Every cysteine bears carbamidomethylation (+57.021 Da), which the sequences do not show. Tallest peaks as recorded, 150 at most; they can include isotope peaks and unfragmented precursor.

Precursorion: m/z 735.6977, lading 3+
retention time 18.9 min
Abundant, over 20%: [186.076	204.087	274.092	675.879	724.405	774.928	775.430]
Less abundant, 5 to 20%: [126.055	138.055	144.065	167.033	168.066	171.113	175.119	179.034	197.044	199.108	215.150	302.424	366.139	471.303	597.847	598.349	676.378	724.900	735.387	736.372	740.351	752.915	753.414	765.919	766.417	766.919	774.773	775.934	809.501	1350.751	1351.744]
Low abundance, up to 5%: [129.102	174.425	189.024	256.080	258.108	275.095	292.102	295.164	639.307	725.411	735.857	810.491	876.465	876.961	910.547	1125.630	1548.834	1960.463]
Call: TPPQSQTPGALPAKR with O-linked sugar of composition HexNAc1Hex1NeuAc1 (+656.228 Da); the site is not settled
Match confidence: 90%
Fragment matches:
m/z 774.928: Y0++
m/z 775.430: Y0++ isotope
m/z 274.092: NeuAc-H2O oxonium
m/z 204.087: HexNAc oxonium
m/z 675.879: y13++
m/z 186.076: HexNAc-H2O oxonium
m/z 724.405: y14++
m/z 171.113: a2+
m/z 809.501: y8+
m/z 775.934: Y0++ 2nd isotope
m/z 138.055: HexNAc fragment oxonium
m/z 1350.751: y13+
m/z 676.378: y13++ isotope
m/z 724.900: y14++ isotope
m/z 144.065: HexNAc fragment oxonium
m/z 199.108: b2+
m/z 1351.744: y13+ isotope
m/z 471.303: y4+
m/z 175.119: y1+
m/z 366.139: HexHexNAc oxonium
m/z 168.066: HexNAc-2H2O oxonium
m/z 740.351: b7+
m/z 1125.630: y11+
m/z 910.547: y9+
m/z 1548.834: Y0+
m/z 876.961: Y1++ isotope
m/z 876.465: Y1++
m/z 292.102: NeuAc oxonium
m/z 275.095: NeuAc-H2O oxonium isotope
m/z 639.307: b6+

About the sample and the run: Species: Homo sapiens. The sample: material: synovial fluid; clinical group: knee osteoarthritis. Proteins were digested with trypsin. Measured on Q Exactive HF-X (HCD).